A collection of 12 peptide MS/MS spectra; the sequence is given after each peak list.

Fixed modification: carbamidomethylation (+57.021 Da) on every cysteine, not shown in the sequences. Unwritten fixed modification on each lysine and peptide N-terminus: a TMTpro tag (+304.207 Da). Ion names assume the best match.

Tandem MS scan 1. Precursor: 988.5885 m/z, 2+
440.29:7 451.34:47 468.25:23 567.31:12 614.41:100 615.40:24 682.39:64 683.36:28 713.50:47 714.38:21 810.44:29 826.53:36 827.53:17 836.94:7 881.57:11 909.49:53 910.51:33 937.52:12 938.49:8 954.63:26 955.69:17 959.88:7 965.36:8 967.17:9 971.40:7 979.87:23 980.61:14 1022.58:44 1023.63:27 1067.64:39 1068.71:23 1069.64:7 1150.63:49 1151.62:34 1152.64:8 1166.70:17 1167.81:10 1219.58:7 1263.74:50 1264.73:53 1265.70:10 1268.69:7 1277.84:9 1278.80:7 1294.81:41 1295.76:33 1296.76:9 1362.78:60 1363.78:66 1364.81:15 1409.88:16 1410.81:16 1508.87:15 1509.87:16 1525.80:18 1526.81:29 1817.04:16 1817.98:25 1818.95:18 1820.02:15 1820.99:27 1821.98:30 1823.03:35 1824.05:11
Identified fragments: [(440.29, "a1+"), (451.34, "y1+"), (468.25, "b1+"), (567.31, "b2+"), (614.41, "y2+"), (615.40, "y2+ 13C"), (682.39, "b3+"), (683.36, "b3+ 13C"), (713.50, "y3+"), (714.38, "y3+ 13C"), (810.44, "b4+"), (826.53, "y4+"), (827.53, "y4+ 13C"), (909.49, "b5+"), (910.51, "b5+ 13C"), (937.52, "y5-NH3+"), (938.49, "y5-NH3+ 13C"), (954.63, "y5+"), (955.69, "y5+ 13C"), (979.87, "precursor-H2O++"), (1022.58, "b6+"), (1023.63, "b6+ 13C"), (1067.64, "y6+"), (1068.71, "y6+ 13C"), (1150.63, "b7+"), (1151.62, "b7+ 13C"), (1166.70, "y7+"), (1167.81, "y7+ 13C"), (1263.74, "b8+"), (1277.84, "y8-NH3+"), (1278.80, "y8-NH3+ 13C"), (1294.81, "y8+"), (1295.76, "y8+ 13C"), (1362.78, "b9+"), (1409.88, "y9+"), (1410.81, "y9+ 13C"), (1508.87, "y10+"), (1509.87, "y10+ 13C"), (1525.80, "b10+")]
Peptide: YVDQVLQLVYK (99%)
PTMs: only the fixed ones
Formula: C81[13C]14H152N16[15N]4O24
Calculated mass: 1975.1639 Da
Mass error: -0.8 ppm
Matched intensity: 72%
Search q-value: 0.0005
Precursor neutral mass: 1975.162 Da

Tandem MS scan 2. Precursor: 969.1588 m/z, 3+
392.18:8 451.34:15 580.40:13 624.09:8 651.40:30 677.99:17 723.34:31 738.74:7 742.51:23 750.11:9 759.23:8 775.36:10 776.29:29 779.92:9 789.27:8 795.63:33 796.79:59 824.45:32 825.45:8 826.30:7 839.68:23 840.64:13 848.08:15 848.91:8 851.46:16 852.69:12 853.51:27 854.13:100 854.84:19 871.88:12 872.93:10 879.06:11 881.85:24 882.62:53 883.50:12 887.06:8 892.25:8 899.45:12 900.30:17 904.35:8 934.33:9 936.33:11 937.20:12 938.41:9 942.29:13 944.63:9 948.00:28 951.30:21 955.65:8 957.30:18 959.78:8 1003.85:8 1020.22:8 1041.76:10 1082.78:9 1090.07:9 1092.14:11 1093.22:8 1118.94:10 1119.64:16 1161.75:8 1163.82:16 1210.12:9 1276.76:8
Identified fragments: [(392.18, "b1+"), (451.34, "y1+"), (580.40, "y2+"), (651.40, "y3+"), (723.34, "b4+"), (795.63, "b12-H2O++"), (824.45, "b5+"), (825.45, "b5+ 13C"), (848.08, "b13++"), (851.46, "y5+"), (871.88, "y14++"), (1041.76, "y17++"), (1092.14, "y18++"), (1163.82, "b20++"), (1276.76, "b9+")]
Peptide: SPAYTPQNLDSESESGSSIAEK (99%)
PTMs: only the fixed ones
Formula: C111[13C]14H199N27[15N]4O47
Calculated mass: 2904.4486 Da
Mass error: +2.1 ppm
Matched intensity: 25%
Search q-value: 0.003
Precursor neutral mass: 2904.455 Da

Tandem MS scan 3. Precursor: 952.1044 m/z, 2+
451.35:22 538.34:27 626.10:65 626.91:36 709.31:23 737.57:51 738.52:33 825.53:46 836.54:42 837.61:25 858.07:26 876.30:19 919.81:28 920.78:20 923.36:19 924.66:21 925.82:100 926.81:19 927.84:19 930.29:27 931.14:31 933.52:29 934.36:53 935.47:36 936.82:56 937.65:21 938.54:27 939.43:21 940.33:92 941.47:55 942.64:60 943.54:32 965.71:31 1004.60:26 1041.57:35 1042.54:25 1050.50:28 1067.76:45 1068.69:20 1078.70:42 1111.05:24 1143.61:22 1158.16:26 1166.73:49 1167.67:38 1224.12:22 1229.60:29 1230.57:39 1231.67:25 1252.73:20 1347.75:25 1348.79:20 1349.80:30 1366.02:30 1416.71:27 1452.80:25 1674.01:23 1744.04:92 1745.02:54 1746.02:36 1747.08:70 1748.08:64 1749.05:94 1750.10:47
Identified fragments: [(451.35, "y1+"), (538.34, "y2+"), (737.57, "b1+"), (738.52, "y4+"), (825.53, "y5+"), (836.54, "b2+"), (837.61, "b2+ 13C"), (938.54, "y6+"), (965.71, "b3+"), (1067.76, "y7+"), (1068.69, "y7+ 13C"), (1078.70, "b4+"), (1166.73, "y8+"), (1167.67, "y8+ 13C"), (1252.73, "b6+"), (1366.02, "b7+"), (1452.80, "b8+")]
Peptide: KVEISSLSK (99%)
PTMs: only the fixed ones
Formula: C67[13C]21H154N14[15N]6O24
Calculated mass: 1902.1971 Da
Mass error: -1.5 ppm
Matched intensity: 24%
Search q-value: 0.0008
Precursor neutral mass: 1902.194 Da

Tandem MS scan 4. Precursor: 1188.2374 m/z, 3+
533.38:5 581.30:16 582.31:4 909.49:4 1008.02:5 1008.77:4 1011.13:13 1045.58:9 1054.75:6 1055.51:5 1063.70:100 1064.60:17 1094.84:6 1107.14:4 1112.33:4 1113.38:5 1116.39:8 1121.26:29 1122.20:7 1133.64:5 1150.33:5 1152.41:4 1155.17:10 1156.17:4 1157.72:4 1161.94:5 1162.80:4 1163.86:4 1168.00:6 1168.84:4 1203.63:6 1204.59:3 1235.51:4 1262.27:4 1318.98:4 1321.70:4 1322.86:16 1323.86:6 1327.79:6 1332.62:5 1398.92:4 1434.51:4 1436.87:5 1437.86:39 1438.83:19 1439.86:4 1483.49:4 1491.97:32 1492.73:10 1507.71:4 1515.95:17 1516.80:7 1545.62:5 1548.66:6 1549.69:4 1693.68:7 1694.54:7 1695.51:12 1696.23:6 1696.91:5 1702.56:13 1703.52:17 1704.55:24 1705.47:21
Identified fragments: [(533.38, "b2+"), (581.30, "y4+"), (582.31, "y4+ 13C"), (909.49, "y8+"), (1011.13, "y22+++"), (1063.70, "y17++"), (1094.84, "b4+"), (1116.39, "b13++"), (1121.26, "y18++"), (1203.63, "y10+"), (1204.59, "y10+ 13C"), (1262.27, "b15++"), (1322.86, "b6+"), (1323.86, "b6+ 13C"), (1327.79, "b16++"), (1332.62, "y11+"), (1398.92, "b18++"), (1434.51, "b19++"), (1437.86, "b7+"), (1438.83, "b7+ 13C"), (1491.97, "b20++"), (1515.95, "y22++"), (1548.66, "y13+"), (1549.69, "y13+ 13C")]
Peptide: LDKELDDYREESEEYMAAADEYNR (99%)
PTMs: only the fixed ones
Formula: C140[13C]14H234N34[15N]4O56S
Calculated mass: 3561.6703 Da
Mass error: +5.6 ppm
Matched intensity: 56%
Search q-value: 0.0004
Precursor neutral mass: 3561.690 Da

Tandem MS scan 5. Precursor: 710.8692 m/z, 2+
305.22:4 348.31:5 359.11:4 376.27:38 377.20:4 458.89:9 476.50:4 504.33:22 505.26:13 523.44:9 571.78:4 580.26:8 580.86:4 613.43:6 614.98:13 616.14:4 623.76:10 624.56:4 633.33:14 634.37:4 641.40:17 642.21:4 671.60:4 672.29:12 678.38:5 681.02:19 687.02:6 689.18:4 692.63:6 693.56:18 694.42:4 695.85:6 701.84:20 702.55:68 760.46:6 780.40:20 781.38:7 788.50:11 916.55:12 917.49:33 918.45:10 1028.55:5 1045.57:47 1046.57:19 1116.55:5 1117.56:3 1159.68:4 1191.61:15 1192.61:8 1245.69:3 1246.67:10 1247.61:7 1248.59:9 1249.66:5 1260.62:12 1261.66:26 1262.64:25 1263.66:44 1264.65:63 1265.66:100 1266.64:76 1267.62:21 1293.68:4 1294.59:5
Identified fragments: [(348.31, "a1+"), (359.11, "y3-NH3+"), (376.27, "b1+ or y3+"), (458.89, "b5++"), (504.33, "b2+"), (505.26, "y4+"), (523.44, "y8++ or b6++"), (613.43, "a3+"), (633.33, "y5+"), (634.37, "y5+ 13C"), (641.40, "b3+"), (642.21, "b3+ 13C"), (701.84, "precursor-H2O++"), (760.46, "a4+"), (780.40, "y6+"), (781.38, "y6+ 13C"), (788.50, "b4+"), (916.55, "b5+"), (917.49, "y7+"), (918.45, "y7+ 13C"), (1045.57, "y8+ or b6+"), (1159.68, "b7+"), (1246.67, "b8+"), (1247.61, "b8+ 13C")]
Peptide: AQHFQENSR (99%)
PTMs: only the fixed ones
Formula: C54[13C]7H94N18[15N]2O19
Calculated mass: 1419.7180 Da
Mass error: +4.1 ppm
Matched intensity: 34%
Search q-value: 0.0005
Precursor neutral mass: 1419.724 Da

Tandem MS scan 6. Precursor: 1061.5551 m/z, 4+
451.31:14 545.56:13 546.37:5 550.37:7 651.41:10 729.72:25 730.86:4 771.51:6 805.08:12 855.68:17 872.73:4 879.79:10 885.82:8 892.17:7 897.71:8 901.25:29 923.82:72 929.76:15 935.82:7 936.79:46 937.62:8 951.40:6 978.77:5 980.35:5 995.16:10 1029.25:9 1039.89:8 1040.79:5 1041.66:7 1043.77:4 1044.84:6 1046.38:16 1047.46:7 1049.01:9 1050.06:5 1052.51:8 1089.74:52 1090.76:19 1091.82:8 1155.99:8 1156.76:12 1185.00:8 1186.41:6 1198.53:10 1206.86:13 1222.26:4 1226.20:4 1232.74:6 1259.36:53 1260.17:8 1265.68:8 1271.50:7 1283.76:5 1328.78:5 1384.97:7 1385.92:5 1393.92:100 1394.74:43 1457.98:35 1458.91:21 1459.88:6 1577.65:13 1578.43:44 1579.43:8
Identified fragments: [(451.31, "y1+"), (545.56, "y7++"), (550.37, "y2+"), (651.41, "y3+"), (729.72, "y11++"), (879.79, "y5+"), (901.25, "b11++"), (936.79, "b12++"), (1089.74, "y7+"), (1090.76, "y7+ 13C"), (1155.99, "b16++"), (1206.86, "b17++"), (1222.26, "y20++"), (1393.92, "b20++"), (1457.98, "y11+"), (1458.91, "y11+ 13C"), (1577.65, "b24++")]
Peptide: TSEEGTSEENKAPENVTCTIPDGVPIDITVK (90%)
PTMs: only the fixed ones
Formula: C163[13C]21H303N39[15N]6O65S
Calculated mass: 4242.2035 Da
Mass error: -2.9 ppm
Matched intensity: 44%
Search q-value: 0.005
Precursor neutral mass: 4242.191 Da

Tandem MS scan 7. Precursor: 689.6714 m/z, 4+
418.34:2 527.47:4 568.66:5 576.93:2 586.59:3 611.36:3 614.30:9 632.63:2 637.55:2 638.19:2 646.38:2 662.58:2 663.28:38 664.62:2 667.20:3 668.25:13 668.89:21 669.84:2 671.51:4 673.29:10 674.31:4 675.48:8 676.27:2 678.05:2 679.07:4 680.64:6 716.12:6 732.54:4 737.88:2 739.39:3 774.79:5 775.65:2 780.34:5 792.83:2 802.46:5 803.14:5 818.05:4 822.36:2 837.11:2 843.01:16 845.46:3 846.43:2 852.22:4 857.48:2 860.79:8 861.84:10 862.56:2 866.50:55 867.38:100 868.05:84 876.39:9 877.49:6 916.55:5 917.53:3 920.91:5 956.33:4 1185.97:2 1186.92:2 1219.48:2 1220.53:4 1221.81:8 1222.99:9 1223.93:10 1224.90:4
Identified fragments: [(418.34, "b1+"), (527.47, "b7++"), (611.36, "y2+"), (614.30, "y7+++"), (673.29, "b10+++"), (675.48, "y9+++"), (732.54, "b4+"), (739.39, "y3+"), (845.46, "b5+"), (846.43, "b5+ 13C"), (852.22, "y6++"), (916.55, "b6+"), (917.53, "b6+ 13C"), (956.33, "y8++")]
Peptide: LQGEIAHVKKQCK (90%)
PTMs: only the fixed ones
Formula: C98[13C]28H215N25[15N]8O31S
Calculated mass: 2754.6685 Da
Mass error: -4.3 ppm
Matched intensity: 11%
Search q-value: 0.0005
Precursor neutral mass: 2754.656 Da

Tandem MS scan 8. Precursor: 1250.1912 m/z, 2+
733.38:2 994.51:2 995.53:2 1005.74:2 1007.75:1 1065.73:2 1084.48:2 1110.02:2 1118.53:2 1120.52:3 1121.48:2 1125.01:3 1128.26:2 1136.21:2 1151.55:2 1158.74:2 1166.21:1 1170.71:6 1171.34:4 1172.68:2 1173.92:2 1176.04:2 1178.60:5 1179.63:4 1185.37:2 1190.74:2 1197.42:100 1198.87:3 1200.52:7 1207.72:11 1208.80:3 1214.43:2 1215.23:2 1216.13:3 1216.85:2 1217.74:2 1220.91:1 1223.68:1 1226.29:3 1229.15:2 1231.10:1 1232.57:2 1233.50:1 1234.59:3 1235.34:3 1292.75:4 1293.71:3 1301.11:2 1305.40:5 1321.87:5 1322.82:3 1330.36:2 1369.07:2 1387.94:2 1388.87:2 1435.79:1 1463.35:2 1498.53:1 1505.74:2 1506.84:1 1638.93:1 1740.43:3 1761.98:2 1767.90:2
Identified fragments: [(995.53, "y6+"), (1065.73, "b7+"), (1178.60, "b8+"), (1179.63, "b8+ 13C"), (1207.72, "y8+"), (1208.80, "y8+ 13C"), (1292.75, "b9+"), (1293.71, "b9+ 13C"), (1321.87, "y9+"), (1322.82, "y9+ 13C"), (1505.74, "y11+"), (1506.84, "y11+ 13C")]
Peptide: SLIDNFALNPDILCSAK (90%)
PTMs: only the fixed ones
Formula: C99[13C]14H185N23[15N]4O33S
Calculated mass: 2498.3700 Da
Mass error: -0.9 ppm
Matched intensity: 17%
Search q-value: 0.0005
Precursor neutral mass: 2498.368 Da

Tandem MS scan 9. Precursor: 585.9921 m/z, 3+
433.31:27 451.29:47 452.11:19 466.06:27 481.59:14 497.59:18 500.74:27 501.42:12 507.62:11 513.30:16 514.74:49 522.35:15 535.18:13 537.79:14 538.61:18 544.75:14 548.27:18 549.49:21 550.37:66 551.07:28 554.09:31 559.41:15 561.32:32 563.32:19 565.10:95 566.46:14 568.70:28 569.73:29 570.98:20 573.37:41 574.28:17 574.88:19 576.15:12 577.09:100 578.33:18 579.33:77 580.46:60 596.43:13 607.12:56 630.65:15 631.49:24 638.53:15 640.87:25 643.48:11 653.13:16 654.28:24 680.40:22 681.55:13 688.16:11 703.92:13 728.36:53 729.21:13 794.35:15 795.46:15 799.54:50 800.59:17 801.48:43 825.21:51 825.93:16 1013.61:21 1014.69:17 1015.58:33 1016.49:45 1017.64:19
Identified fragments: [(451.29, "y1+"), (481.59, "y5++"), (514.74, "b6++"), (538.61, "y6++"), (565.10, "y2+ or b2+"), (596.43, "y7++ or b7++"), (653.13, "b8++ or y8++"), (680.40, "b3+"), (728.36, "y3+"), (729.21, "y3+ 13C"), (794.35, "b4+")]
Peptide: FLDNPHYNK (99%)
PTMs: only the fixed ones
Formula: C69[13C]14H124N16[15N]4O21
Calculated mass: 1754.9601 Da
Mass error: -3.2 ppm
Matched intensity: 20%
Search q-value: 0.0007
Precursor neutral mass: 1754.954 Da

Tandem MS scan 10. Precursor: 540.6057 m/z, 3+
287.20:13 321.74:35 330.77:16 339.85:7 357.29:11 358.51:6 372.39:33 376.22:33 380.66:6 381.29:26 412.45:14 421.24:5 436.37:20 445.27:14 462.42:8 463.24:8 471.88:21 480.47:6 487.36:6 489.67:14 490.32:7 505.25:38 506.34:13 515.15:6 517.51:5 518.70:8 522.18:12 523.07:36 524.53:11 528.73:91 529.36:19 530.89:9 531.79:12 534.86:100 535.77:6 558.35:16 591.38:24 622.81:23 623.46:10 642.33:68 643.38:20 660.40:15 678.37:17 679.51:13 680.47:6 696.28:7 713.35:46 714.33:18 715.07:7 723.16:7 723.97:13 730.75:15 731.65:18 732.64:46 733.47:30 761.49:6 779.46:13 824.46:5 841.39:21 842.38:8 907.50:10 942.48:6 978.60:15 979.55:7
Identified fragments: [(321.74, "y5++"), (357.29, "y6++"), (376.22, "y3+ or b1+"), (421.24, "y7++"), (445.27, "b2-H2O+ or b6-H2O++"), (471.88, "y8++"), (489.67, "b7++"), (505.25, "y4+"), (506.34, "y4+ 13C"), (515.15, "y9++"), (534.86, "precursor-H2O+++"), (558.35, "b8++"), (591.38, "b3+"), (622.81, "y11++ or b9++"), (642.33, "y5+"), (643.38, "y5+ 13C"), (660.40, "b4-H2O+"), (678.37, "b4+"), (696.28, "y6-NH3+"), (713.35, "y6+"), (714.33, "y6+ 13C"), (761.49, "b5-H2O+"), (779.46, "b5+"), (841.39, "y7+"), (842.38, "y7+ 13C"), (907.50, "b6+"), (942.48, "y8+"), (978.60, "b7+"), (979.55, "b7+ 13C")]
Peptide: ASQSTQAHENSR (99%)
PTMs: only the fixed ones
Formula: C58[13C]7H107N21[15N]2O25
Calculated mass: 1618.7984 Da
Mass error: -1.9 ppm
Matched intensity: 53%
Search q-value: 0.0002
Precursor neutral mass: 1618.795 Da

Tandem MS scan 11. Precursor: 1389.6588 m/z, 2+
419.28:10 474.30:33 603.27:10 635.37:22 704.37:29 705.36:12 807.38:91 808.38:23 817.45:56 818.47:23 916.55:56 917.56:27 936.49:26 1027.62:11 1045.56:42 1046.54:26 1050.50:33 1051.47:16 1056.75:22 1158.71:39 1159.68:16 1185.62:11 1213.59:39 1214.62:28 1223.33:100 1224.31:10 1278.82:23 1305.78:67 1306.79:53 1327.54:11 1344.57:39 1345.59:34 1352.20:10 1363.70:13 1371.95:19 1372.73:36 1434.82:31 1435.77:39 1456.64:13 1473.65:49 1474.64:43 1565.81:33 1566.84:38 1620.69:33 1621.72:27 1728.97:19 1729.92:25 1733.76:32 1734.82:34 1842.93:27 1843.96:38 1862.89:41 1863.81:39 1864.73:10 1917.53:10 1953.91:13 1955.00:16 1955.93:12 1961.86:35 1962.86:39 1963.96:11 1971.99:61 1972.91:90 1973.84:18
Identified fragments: [(419.28, "b1+"), (474.30, "y4+"), (603.27, "y5+"), (635.37, "b3+"), (704.37, "y6+"), (705.36, "y6+ 13C"), (807.38, "b5+"), (808.38, "b5+ 13C"), (817.45, "y7+"), (818.47, "y7+ 13C"), (916.55, "y8+"), (917.56, "y8+ 13C"), (936.49, "b6+"), (1027.62, "y9-H2O+"), (1045.56, "y9+"), (1046.54, "y9+ 13C"), (1050.50, "b7+"), (1051.47, "b7+ 13C"), (1158.71, "y10+"), (1159.68, "y10+ 13C"), (1185.62, "a8+"), (1213.59, "b8+"), (1214.62, "b8+ 13C"), (1305.78, "y11+"), (1306.79, "y11+ 13C"), (1327.54, "b9-NH3+"), (1344.57, "b9+"), (1345.59, "b9+ 13C"), (1434.82, "y12+"), (1456.64, "b10-NH3+"), (1473.65, "b10+"), (1474.64, "b10+ 13C"), (1565.81, "y13+"), (1566.84, "y13+ 13C"), (1620.69, "b11+"), (1621.72, "b11+ 13C"), (1728.97, "y14+"), (1733.76, "b12+"), (1734.82, "b12+ 13C"), (1842.93, "y15+"), (1843.96, "y15+ 13C"), (1862.89, "b13+"), (1863.81, "b13+ 13C"), (1953.91, "y16-H2O+"), (1955.00, "y16-H2O+ 13C"), (1961.86, "b14+"), (1962.86, "b14+ 13C"), (1971.99, "y16+"), (1972.91, "y16+ 13C")]
Peptide: NSEGDENYMEFLEVLTEGLER (99%)
PTMs: only the fixed ones
Formula: C113[13C]7H185N27[15N]2O44S
Calculated mass: 2777.3026 Da
Mass error: +0.1 ppm
Matched intensity: 82%
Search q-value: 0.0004
Precursor neutral mass: 2777.303 Da

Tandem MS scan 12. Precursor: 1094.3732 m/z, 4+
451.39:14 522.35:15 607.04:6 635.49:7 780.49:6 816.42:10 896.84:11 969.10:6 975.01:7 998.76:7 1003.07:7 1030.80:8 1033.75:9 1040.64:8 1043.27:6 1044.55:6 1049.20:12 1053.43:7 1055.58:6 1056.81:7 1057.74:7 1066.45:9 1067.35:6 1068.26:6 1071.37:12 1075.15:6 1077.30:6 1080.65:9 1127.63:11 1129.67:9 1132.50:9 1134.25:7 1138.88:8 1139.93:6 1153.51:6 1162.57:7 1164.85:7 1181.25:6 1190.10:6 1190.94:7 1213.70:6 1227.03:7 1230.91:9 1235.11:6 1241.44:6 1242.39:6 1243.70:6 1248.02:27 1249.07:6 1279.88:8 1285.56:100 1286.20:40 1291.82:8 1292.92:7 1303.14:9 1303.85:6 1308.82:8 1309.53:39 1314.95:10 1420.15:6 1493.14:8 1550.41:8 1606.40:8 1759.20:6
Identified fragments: [(451.39, "y1+"), (522.35, "y2+"), (635.49, "y3+"), (1030.80, "b7+"), (1040.64, "b17-H2O++"), (1049.20, "y25+++"), (1164.85, "y7+"), (1230.91, "b9+"), (1308.82, "y20++"), (1493.14, "b25++"), (1759.20, "b14+")]
Peptide: AIISELVSISELAQPLESGTHFPLFLLCLQQLAK (90%)
PTMs: only the fixed ones
Formula: C189[13C]14H331N43[15N]4O56S
Calculated mass: 4373.4570 Da
Mass error: +1.5 ppm
Matched intensity: 15%
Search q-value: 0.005
Precursor neutral mass: 4373.464 Da

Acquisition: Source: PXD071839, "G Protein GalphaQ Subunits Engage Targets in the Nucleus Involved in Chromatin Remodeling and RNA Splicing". Sample source (organism): Homo sapiens. The sample: strain: HEK293A; material: cells; extract: streptavidin pulldown of biotinylated proteins; multiplexed conditions: Galphaq(Q209L)-TurboID, Galphaq(wild type)-TurboID, TurboID-CaaX control. Protease used: trypsin. Acquisition details: instrument Orbitrap Fusion, fragmentation CID. The fragment scans are low resolution (about ±0.5 m/z).